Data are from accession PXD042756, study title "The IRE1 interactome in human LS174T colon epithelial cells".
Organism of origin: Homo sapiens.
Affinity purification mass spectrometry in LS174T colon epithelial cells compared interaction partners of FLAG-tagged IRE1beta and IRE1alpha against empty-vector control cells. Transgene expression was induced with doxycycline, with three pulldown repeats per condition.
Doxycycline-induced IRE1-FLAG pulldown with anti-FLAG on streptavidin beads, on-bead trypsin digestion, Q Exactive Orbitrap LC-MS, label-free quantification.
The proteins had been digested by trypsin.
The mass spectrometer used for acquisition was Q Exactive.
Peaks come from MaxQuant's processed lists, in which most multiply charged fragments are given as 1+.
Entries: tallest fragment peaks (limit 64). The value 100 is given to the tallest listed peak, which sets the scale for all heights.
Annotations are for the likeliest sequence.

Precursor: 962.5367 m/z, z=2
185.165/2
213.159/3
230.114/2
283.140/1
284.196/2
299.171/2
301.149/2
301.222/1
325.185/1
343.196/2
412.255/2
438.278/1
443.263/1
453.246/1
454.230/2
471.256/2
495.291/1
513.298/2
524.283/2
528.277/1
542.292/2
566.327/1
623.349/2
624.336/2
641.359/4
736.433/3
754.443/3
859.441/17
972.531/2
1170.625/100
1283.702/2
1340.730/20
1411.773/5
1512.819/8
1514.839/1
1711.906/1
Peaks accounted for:
859.44 → y8
972.53 → y9 +L
1170.63 → y11 +PT
1283.70 → y12 +I
1340.73 → y13 +G
1411.77 → y14 +A
1512.82 → y15 +T
1711.91 → y17 +AQ
213.16 → b2 +IV
284.20 → b3 +A
412.26 → b4 +Q
513.30 → b5 +T
641.36 → b7 +AG
754.44 → b8 +I
528.28 → y10-H2O^2+
495.29 → b5-H2O
566.33 → b6-H2O
623.35 → b7-H2O
624.34 → b7-NH3
736.43 → b8-H2O
185.17 → a2
230.11 → internal QT
283.14 → internal AQT-H2O
299.17 → internal VAQ
301.15 → internal AQT
343.20 → internal TAGI
Sequence: IVAQTAGIPTLPWSGSGLR 0.99
Modifications: none; Precursor error: +0.5 ppm; Bonds covered: 9 of 18; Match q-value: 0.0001; Protein: Acetyl-CoA carboxylase 1 (ACACA, Q13085); Residues: 248-266; Peptide ends: one end was not made by the enzyme; Residues whose order the peaks leave open: I1-V2, P9-T10, P12-R19